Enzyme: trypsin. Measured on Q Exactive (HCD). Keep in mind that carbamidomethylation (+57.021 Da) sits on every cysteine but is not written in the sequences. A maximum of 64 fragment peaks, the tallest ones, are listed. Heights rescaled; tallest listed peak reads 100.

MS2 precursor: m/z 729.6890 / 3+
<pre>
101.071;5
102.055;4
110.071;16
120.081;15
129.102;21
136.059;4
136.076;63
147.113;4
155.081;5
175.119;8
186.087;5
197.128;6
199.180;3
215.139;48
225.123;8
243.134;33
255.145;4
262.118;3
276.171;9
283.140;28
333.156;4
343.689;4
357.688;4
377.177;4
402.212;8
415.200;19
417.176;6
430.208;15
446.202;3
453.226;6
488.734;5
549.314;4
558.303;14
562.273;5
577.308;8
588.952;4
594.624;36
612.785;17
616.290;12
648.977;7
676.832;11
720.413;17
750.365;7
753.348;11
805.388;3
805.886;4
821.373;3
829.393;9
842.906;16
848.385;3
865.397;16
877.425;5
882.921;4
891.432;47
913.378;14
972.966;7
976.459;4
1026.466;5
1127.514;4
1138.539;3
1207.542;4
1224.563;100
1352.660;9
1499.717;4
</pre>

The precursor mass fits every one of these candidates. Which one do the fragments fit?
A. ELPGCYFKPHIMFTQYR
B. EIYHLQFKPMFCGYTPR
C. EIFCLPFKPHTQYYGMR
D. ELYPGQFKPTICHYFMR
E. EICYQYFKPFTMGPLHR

Choose D, ELYPGQFKPTICHYFMR.

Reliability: near certain
Fragment annotation: 101.07 is Q immonium | 102.06 is a1 | 110.07 is H immonium | 120.08 is F immonium | 136.08 is Y immonium | 155.08 is int PG | 175.12 is y1 | 186.09 is int GQ | 215.14 is a2 | 225.12 is b2-H2O | 243.13 is b2 | 276.17 is int FK | 283.14 is int PGQ | 333.16 is int GQF | 377.18 is y5²⁺ | 430.21 is int PGQF | 446.20 is int YPGQ | 453.23 is y3 | 558.30 is int PGQFK | 594.62 is y14³⁺ | 612.79 is y9²⁺ | 616.29 is y4 | 648.98 is y15³⁺ | 676.83 is y10²⁺ | 750.37 is y11²⁺ | 753.35 is y5 | 805.39 is y12-H2O²⁺ | 805.89 is y12-NH3²⁺ | 842.91 is y13²⁺ | 882.92 is y14-NH3²⁺ | 891.43 is y14²⁺ | 913.38 is y6 | 972.97 is y15²⁺ | 1026.47 is y7 | 1127.51 is y8 | 1207.54 is y9-NH3 | 1224.56 is y9 | 1352.66 is y10 | 1499.72 is y11